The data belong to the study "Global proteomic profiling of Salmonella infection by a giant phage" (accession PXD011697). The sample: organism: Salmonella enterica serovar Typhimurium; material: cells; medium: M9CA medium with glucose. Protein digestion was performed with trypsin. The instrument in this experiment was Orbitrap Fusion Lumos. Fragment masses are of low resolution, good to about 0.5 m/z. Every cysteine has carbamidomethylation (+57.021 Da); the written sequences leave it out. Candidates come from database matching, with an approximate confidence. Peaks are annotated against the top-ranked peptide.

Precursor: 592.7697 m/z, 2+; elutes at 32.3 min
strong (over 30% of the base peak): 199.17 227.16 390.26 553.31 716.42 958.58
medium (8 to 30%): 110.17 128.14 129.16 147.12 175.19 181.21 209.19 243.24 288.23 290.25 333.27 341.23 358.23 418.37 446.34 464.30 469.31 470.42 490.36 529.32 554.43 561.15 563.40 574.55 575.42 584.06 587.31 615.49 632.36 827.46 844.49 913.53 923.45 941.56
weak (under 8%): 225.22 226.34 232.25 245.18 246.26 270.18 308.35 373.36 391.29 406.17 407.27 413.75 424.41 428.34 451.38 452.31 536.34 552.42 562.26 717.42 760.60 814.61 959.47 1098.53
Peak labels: [(175.19, "y1"), (199.17, "a2"), (209.19, "b2-H2O"), (227.16, "b2"), (232.25, "y2"), (333.27, "y3"), (341.23, "b3"), (373.36, "y4-NH3"), (390.26, "y4"), (391.29, "y4 isotope"), (413.75, "y7-H2O^2"), (451.38, "b4-H2O"), (452.31, "b4-NH3"), (469.31, "b4"), (470.42, "b4 isotope"), (536.34, "y5-NH3"), (553.31, "y5"), (554.43, "y5 isotope"), (584.06, "p-H2O^2"), (632.36, "b5"), (716.42, "y6"), (717.42, "y6 isotope"), (827.46, "y7-NH3"), (844.49, "y7"), (941.56, "y8-NH3"), (958.58, "y8"), (959.47, "y8 isotope")]
Candidate: (+26)-AENQYYGTGR
Confidence in the match: likely